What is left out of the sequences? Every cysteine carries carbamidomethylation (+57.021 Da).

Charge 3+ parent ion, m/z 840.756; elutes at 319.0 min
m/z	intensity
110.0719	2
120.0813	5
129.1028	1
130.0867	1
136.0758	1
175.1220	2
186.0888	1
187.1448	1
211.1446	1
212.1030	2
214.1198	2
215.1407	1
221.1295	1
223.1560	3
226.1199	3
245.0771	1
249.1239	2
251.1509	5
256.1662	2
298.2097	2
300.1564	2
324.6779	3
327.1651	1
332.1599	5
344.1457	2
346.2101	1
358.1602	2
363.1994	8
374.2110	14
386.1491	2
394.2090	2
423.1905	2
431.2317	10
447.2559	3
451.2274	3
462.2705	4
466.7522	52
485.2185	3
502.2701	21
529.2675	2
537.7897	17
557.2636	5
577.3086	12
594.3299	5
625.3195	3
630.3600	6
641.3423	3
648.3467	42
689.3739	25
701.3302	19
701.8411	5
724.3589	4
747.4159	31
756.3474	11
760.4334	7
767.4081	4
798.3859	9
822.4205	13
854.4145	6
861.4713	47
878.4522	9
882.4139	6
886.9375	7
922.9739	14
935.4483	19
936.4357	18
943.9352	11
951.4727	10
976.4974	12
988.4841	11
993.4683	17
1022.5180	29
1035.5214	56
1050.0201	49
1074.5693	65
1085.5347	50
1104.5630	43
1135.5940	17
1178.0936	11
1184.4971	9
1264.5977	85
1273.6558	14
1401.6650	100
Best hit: TTFTPQCVALEHLAEEFVTQAK 85% / something else 15%
PTMs: only the fixed ones
Explained intensity: 14%
Cleavages seen: 8 of 21
Protein's organism: Toxoplasma gondii
Measured neutral mass: 2519.246 Da
Residues the ladder does not order: T1-T4, P5-Q6, C7-H12, E16-V18, Q20-K22
Peak annotations: [(346.2101, "y3"), (447.2559, "y4"), (822.4205, "y7"), (951.4727, "y8"), (1022.5180, "y9"), (1135.5940, "y10"), (922.9739, "y16^2"), (1035.5214, "y18^2"), (451.2274, "b4"), (129.1028, "y1-H2O"), (130.0867, "y1-NH3"), (332.1599, "b3-H2O"), (110.0719, "H immonium"), (120.0813, "F immonium")]

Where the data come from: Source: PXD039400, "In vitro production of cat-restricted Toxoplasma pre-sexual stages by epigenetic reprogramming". Organisms in this study: Homo sapiens and Toxoplasma gondii RH. Sample conditions: strain: RH AP2XII-1 mAID / AP2XI-2 mAID; material: infected human foreskin fibroblast cells; genotype: AP2XII-1 and AP2XI-2 conditional double knockdown (auxin-inducible degron); treatment: indole-3-acetic acid (AP2 depletion); time: 48 h; medium: DMEM with 10% fetal bovine serum. Digestion of the proteins employed trypsin. The spectra were recorded on Q Exactive HF.